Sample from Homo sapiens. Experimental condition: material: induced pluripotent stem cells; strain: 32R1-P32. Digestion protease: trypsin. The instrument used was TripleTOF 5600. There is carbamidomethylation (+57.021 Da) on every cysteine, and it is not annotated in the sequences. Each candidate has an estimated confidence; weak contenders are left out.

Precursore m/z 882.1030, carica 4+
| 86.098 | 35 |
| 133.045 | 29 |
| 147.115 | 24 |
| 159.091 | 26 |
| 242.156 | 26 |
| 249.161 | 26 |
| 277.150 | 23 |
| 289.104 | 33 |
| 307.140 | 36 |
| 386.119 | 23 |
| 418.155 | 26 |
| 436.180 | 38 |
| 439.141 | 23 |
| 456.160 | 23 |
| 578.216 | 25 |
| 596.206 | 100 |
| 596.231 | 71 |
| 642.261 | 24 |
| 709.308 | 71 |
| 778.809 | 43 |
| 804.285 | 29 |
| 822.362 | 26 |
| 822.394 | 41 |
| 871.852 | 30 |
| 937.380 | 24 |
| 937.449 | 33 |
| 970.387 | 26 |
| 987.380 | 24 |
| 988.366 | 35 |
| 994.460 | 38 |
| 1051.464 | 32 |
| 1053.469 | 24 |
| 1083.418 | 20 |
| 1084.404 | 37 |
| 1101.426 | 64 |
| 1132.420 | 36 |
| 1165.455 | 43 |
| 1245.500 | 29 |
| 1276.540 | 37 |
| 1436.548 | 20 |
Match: IGGDGNNKDDDPNEDWCAVCQNGGDLLCCEK, probability 90%
Mods: only the fixed ones | Elemental formula: C139H213N43O57S4 | Monoisotopic mass: 3524.3973 Da | Backbone bonds with an ion: 10 of 30 | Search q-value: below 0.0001 | Organism: Homo sapiens | Measured neutral mass: 3524.383 Da
Annotation:
86.098	immonium L/I
133.045	immonium C(cam)
147.115	y1
159.091	immonium W
418.155	internal WCA
436.180	y3
578.216	y4-18
596.206	y4
709.308	y5
778.809	b15^2
822.394	y6
871.852	b16^2
987.380	b18^2
1051.464	y9
1083.418	b11-18
1084.404	b11-17
1101.426	b11
1276.540	y11-17
1436.548	y12-17